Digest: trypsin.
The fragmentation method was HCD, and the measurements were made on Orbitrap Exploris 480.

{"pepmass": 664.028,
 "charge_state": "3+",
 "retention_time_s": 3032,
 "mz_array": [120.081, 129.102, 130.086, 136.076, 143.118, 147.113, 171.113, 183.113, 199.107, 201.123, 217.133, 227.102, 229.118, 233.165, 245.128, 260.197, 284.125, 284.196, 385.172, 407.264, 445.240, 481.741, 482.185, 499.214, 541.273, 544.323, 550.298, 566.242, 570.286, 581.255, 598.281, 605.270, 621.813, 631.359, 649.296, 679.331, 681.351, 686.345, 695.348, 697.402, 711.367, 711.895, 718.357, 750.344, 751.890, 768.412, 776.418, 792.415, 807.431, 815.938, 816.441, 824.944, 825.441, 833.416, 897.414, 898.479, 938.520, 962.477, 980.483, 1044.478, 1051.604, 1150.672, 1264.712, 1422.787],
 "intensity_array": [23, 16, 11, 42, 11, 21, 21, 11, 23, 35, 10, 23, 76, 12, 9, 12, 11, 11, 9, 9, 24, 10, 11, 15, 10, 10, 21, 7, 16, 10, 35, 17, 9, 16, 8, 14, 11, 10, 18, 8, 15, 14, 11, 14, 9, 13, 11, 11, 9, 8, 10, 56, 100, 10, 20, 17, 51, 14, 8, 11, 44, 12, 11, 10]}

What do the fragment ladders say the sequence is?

Neutral precursor mass: 1989.062 Da, from m/z 664.028 at charge 3+.

y ions, from the C-terminus, starting at water plus a proton (19.018):
y1 147.113: +128.095 = K
y2 260.197: +113.084 = L/I
y3 407.264: +147.067 = F
y4 544.323: +137.059 = H
y5 631.359: +87.036 = S
y6 768.412: +137.053 = H
y7 825.441: +57.029 = G
y8 938.520: +113.079 = L/I
y9 1051.604: +113.084 = L/I
y10 1150.672: +99.068 = V
y11 1264.712: +114.040 = N
y13 1422.787: +158.075 = possibly A + S, or G + T (order not shown)
Between the last y ion and the whole peptide (MH+): 567.28 = a gap, left open

These singly charged ions give only part of the sequence: [567.28][158.075]NVLLGHSHFLK. L stands for leucine or isoleucine, which have the same mass.

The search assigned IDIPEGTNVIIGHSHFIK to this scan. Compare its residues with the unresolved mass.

567.28: IDIPE, 567.290 by calculation
158.075: GT, 158.069 by calculation
Peptide mass: 1989.068 Da (calculated).

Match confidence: 99%
What each peak is: 825.441 y7 | 229.118 b2 | 824.944 y15(2+) | 938.520 y8 | 1051.604 y9 | 201.123 a2 | 598.281 int(PEGTNV) | 199.107 int(PE-CO) | 227.102 int(PE) | 120.081 F immonium | 147.113 y1 | 171.113 int(IG) | 550.298 y15(3+) | 129.102 y1-H2O | 631.359 y5 | 499.214 int(PEGTN) | 711.895 y13(2+) | 768.412 y6 | 260.197 y2 | 1150.672 y10 | 284.196 int(IIG) | 792.415 b15(2+) | 130.086 y1-NH3 | 1264.712 y11 | 776.418 y14(2+) | 143.118 int(IG-CO) | 284.125 int(PEG) | 816.441 y15-H2O(2+) M+1 | 544.323 y4 | 1422.787 y13 | 407.264 y3 | 807.431 y7-H2O | 385.172 int(PEGT) | 815.938 y15-H2O(2+)